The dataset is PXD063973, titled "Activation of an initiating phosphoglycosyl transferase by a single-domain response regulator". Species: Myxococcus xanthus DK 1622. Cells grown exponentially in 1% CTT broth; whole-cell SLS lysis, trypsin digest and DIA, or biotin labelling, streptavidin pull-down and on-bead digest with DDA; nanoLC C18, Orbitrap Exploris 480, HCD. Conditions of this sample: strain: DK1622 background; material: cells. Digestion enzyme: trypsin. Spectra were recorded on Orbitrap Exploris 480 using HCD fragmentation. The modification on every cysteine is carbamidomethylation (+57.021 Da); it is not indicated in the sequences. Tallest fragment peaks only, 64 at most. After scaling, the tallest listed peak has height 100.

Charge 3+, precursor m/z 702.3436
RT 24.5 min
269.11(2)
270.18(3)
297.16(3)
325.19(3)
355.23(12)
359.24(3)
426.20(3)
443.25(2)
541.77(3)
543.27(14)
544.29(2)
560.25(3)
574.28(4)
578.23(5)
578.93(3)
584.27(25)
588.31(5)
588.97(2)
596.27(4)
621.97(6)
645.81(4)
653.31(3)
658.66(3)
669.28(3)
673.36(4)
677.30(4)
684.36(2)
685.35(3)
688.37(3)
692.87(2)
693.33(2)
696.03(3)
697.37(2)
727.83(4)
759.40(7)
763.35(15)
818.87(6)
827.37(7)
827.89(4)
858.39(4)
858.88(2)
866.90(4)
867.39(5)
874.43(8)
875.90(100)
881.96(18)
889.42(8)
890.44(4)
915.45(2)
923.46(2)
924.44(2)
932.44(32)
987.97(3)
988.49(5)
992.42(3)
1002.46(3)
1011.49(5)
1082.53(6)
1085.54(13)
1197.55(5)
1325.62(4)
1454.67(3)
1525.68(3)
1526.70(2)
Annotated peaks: 297.16 is internal PQA | 355.23 is b3 | 359.24 is y3 | 426.20 is internal PQAE | 541.77 is y10++ | 584.27 is y16+++ | 669.28 is internal PQAEQD | 688.37 is y6 | 727.83 is y13++ | 759.40 is y7 | 763.35 is y14++ | 818.87 is y15-NH3++ | 827.37 is y15++ | 866.90 is y16-H2O++ | 867.39 is y16-NH3++ | 874.43 is y8 | 875.90 is y16++ | 923.46 is y17-H2O++ | 932.44 is y17++ | 987.97 is y18-NH3++ | 1011.49 is y9 | 1082.53 is y10 | 1197.55 is y11 | 1325.62 is y12 | 1454.67 is y13 | 1525.68 is y14
Peptide candidates:
1. LQLPQAEQDAHDAEAELAR: almost certain
PTMs: none | Molecular formula: C88H141N27O33 | Theoretical neutral mass: 2104.0185 Da | Precursor mass error: -4.5 ppm | Cleavages seen: 13 of 18 | Species: Myxococcus xanthus | Stretches of unproven order: L1-Q2, E14-E16, L17-R19